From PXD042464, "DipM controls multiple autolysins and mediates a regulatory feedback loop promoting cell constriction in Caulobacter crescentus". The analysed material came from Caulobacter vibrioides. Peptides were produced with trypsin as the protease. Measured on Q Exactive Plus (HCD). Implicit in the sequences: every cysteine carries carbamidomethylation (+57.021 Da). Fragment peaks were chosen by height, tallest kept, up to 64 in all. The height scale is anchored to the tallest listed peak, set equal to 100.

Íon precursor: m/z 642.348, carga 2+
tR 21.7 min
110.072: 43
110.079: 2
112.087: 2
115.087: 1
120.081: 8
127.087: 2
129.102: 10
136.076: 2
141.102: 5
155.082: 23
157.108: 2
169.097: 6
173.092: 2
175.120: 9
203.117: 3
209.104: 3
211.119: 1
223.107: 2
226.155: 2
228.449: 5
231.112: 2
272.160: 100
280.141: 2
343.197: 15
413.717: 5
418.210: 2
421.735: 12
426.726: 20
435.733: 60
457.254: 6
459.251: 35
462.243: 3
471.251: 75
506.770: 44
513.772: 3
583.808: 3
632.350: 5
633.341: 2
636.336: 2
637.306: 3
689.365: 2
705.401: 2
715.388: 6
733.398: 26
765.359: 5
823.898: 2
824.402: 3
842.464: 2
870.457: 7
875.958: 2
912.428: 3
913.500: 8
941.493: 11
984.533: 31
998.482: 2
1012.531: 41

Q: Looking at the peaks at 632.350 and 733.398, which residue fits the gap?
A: Measured gap 101.048 versus residue mass 101.048: a match to threonine (T).

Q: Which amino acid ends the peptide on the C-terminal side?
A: Valine (V).

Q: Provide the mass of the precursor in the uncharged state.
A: It is 1282.681 Da, since (m/z − 1.00728) × 2 gives that value.

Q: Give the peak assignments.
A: 272.160 is y3, 471.251 is b9²⁺, 435.733 is b8²⁺, 506.770 is b10²⁺, 110.072 is imm H, 1012.531 is b10, 984.533 is a10, 733.398 is b7, 155.082 is int PG, 426.726 is b8-H2O²⁺, 343.197 is y4, 941.493 is b9, 913.500 is a9, 870.457 is b8, 169.097 is int AP, 715.388 is b7-H2O, 632.350 is b6, 141.102 is int AP-CO, 209.104 is int HA, 462.243 is b9-H2O²⁺, 583.808 is b12²⁺, 842.464 is a8, 112.087 is imm R-NH3, 136.076 is imm Y, 633.341 is p-H2O²⁺, 705.401 is a7, 127.087 is int PG-CO, 280.141 is int HAA, 211.119 is b2-NH3

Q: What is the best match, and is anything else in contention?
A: RAYGALTHAAPGV
Match confidence: 99%

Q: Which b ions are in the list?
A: b6, b7, b8, b9, b10 and b12.